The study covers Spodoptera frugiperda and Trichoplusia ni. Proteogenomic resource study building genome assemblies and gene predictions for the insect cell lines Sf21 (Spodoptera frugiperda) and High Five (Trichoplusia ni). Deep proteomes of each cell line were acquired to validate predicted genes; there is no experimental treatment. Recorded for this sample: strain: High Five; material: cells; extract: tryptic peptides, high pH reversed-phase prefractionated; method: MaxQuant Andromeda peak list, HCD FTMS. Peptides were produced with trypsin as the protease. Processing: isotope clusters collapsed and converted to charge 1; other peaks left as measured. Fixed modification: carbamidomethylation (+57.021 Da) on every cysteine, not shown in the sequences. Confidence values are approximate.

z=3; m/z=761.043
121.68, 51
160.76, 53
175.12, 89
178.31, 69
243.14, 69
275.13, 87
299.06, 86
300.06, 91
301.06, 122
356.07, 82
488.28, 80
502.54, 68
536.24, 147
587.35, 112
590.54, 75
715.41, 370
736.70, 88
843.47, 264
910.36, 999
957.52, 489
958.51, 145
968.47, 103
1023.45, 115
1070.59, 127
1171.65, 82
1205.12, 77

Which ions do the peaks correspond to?
175.12 -> y1+; 488.28 -> y4+; 587.35 -> y5+; 715.41 -> y6+; 843.47 -> y7+; 957.52 -> y8+; 1070.59 -> y9+; 1171.65 -> y10+; 275.13 -> b2+; 536.24 -> b4+; 910.36 -> b7+; 1023.45 -> b8+

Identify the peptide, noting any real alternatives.
HHNFMQDLSTLNQQVEAIR (almost certain)